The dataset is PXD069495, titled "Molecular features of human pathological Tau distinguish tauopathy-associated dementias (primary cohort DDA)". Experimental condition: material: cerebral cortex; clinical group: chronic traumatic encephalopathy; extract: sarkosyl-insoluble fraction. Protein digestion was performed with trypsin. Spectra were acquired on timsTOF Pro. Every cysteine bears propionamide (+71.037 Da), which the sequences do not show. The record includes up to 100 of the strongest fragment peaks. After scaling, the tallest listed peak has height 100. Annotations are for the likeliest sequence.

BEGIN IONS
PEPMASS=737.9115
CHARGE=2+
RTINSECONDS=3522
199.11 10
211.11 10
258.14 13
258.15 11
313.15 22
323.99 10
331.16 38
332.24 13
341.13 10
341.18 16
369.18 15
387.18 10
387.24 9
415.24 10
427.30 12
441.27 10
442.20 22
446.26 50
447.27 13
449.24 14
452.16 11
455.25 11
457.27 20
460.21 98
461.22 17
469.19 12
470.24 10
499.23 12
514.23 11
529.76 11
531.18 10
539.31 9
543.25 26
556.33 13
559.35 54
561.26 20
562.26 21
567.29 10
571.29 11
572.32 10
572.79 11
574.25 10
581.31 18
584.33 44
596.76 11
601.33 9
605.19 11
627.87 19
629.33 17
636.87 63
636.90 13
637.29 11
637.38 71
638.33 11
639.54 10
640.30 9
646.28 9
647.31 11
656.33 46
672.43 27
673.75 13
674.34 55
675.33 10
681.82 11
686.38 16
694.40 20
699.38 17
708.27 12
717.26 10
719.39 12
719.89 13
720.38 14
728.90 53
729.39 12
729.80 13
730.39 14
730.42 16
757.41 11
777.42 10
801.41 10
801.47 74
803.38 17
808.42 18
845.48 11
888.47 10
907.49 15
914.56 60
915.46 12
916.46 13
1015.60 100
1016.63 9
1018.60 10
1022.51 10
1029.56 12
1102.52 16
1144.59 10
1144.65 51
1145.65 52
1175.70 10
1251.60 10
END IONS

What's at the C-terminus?
That is lysine (K).

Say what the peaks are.
| m/z | ion |
|---|---|
| 446.26 | y4 |
| 559.35 | y5 +I |
| 672.43 | y6 +I |
| 801.47 | y7 +E |
| 914.56 | y8 +I |
| 1015.60 | y9 +T |
| 1144.65 | y10 +E |
| 636.87 | y11 2+ +K |
| 694.40 | y12 2+ +D |
| 331.16 | b3 +SDK |
| 460.21 | b4 +E |
| 561.26 | b5 +T |
| 674.34 | b6 +I |
| 803.38 | b7 +E |
| 916.46 | b8 +I |
| 1029.56 | b9 +I |
| 1144.59 | b10 +D |
| 572.79 | b10 2+ |
| 629.33 | b11 2+ +L |
| 627.87 | y11-H2O 2+ |
| 313.15 | b3-H2O |
| 442.20 | b4-H2O |
| 543.25 | b5-H2O |
| 656.33 | b6-H2O |
| 888.47 | a8 |
| 728.90 | prec-H2O 2+ |
| 729.39 | prec-NH3 2+ |
| 258.15 | internal KE |
| 457.27 | internal TIEI |
| 637.38 | y11 2+ isotope |
| 1145.65 | y10 isotope |

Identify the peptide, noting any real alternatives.
SDKETIEIIDLAK [99%]

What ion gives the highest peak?
The signal at m/z 1015.60 is annotated y9: the last 9 residues (TIEIIDLAK), charge 1+.

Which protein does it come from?
Kinesin-like protein KIF21A (KIF21A, Q7Z4S6), residues 530 to 542.